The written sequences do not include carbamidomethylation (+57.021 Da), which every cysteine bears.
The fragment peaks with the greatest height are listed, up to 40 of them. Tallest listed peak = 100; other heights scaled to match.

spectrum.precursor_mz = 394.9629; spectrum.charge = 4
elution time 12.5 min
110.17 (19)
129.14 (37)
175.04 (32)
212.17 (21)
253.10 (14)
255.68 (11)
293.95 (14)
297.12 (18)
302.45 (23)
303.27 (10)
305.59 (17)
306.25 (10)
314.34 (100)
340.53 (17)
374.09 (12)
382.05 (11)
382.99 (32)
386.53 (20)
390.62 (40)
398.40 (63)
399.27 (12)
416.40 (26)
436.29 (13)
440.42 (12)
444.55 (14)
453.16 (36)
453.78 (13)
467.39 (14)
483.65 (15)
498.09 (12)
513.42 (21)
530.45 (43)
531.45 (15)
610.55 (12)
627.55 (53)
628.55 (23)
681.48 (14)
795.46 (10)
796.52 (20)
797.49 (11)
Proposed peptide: QGQRLDDHPNLKR 99%
Formula: C65H109N25O21; Mass error: -0.3 ppm; Matched intensity: 59%; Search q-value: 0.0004; Stretches of unproven order: Q1-L5, L11-K12
Peak labels:
314.34 → b3+ or y5++
398.40 → y3-H2O+ or b7-H2O++
627.55 → y5+
530.45 → y4+
390.62 → prec-H2O++++
175.04 → y1+
382.99 → y6++
416.40 → y3+
628.55 → y5+ isotope
513.42 → y4-NH3+
110.17 → H immonium
297.12 → b3-NH3+
531.45 → y4+ isotope
440.42 → y7++
610.55 → y5-NH3+
498.09 → y8++
255.68 → y6+++
795.46 → b7-H2O+

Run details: Derived from Methylorubrum extorquens PA1. Sample conditions: strain: PA1; material: bacterial cells. Cleaved with trypsin. Instrument = Orbitrap Fusion; fragmentation = HCD. MS2 resolution: low (0.5 m/z tolerance).